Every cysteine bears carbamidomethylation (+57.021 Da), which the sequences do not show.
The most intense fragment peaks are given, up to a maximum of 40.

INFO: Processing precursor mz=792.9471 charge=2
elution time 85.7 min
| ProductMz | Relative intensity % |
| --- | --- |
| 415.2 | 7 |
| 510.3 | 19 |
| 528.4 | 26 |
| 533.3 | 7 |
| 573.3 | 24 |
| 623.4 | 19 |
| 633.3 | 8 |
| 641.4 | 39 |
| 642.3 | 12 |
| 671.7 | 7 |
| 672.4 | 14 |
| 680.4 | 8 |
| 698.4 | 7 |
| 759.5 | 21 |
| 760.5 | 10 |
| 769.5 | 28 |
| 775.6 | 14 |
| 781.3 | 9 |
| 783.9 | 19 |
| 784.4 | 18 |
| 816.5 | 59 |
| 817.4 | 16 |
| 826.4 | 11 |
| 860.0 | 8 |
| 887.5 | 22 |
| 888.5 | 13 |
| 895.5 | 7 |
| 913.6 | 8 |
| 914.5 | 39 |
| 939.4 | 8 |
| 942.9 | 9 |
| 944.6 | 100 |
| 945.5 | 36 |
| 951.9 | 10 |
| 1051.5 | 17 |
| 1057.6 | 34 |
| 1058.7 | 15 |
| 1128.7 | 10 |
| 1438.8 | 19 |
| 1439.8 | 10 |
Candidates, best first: {"IELTAIGAGSVNQAIK": "99%"}
Mods: none | Theoretical neutral mass: 1583.8883 Da | Share of listed intensity explained: 80% | Cleavages seen: 10 of 15 | Observed mass: 1583.880 Da | Residues the ladder does not order: I1-E2, L3-T4, N12-I15
Assigned peaks:
- 944.6: y(10)
- 816.5: y(8)
- 641.4: b(6)
- 945.5: y(10) 13C
- 1057.6: y(11)
- 769.5: b(8)
- 528.4: b(5)
- 573.3: y(5)
- 887.5: y(9)
- 759.5: y(7)
- 1438.8: b(15)
- 623.4: b(6)-H2O
- 510.3: b(5)-H2O
- 783.9: p-H2O++
- 817.4: y(8) 13C
- 1058.7: y(11) 13C
- 672.4: y(6)
- 888.5: y(9) 13C
- 642.3: b(6) 13C
- 826.4: b(9)
- 1439.8: b(15) 13C
- 1128.7: y(12)
- 760.5: y(7) 13C
- 680.4: b(7)-H2O
- 913.6: b(10)
- 895.5: b(10)-H2O
- 698.4: b(7)
- 671.7: y(14)++

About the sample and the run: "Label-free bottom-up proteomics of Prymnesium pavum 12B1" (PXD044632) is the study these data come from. Derived from Prymnesium parvum. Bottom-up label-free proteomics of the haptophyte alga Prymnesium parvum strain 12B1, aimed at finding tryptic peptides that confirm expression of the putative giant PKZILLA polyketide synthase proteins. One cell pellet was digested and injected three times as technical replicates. Conditions of this sample: strain: 12B1; material: lyophilized cell pellet; extract: tryptic peptides (urea/SDS lysate). Digestion of the proteins employed trypsin. Precursors were fragmented using CID; instrument: Orbitrap Fusion. Fragments were measured at unit resolution, so match them within 0.5 m/z.